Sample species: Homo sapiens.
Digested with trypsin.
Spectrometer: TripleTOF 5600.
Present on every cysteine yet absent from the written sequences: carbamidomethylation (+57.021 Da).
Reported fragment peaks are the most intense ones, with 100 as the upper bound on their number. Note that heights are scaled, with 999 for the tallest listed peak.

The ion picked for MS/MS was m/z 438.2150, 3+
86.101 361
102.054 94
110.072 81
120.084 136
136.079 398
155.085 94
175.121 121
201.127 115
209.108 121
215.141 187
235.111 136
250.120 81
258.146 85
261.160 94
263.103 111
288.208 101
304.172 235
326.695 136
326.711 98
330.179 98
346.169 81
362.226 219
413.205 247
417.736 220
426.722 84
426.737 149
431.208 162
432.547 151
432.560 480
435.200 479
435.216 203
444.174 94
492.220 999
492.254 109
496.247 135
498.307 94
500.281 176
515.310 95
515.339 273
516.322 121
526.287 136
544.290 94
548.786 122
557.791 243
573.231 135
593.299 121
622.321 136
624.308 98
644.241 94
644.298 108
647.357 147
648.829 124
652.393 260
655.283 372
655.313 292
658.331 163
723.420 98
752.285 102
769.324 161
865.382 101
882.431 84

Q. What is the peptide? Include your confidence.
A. LESTLNYGMER
How sure: very strong

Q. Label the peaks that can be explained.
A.
| m/z | ion |
|---|---|
| 492.220 | y4 |
| 435.200 | y3 |
| 655.283 | y5 |
| 413.205 | b4-H2O |
| 215.141 | a2 |
| 658.331 | b6 |
| 431.208 | b4 |
| 769.324 | y6 |
| 526.287 | b5-H2O |
| 175.121 | y1 |
| 752.285 | y6-NH3 |
| 865.382 | y7-NH3 |
| 102.054 | immonium E |
| 544.290 | b5 |
| 882.431 | y7 |

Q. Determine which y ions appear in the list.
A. y1, y3, y4, y5, y6 and y7.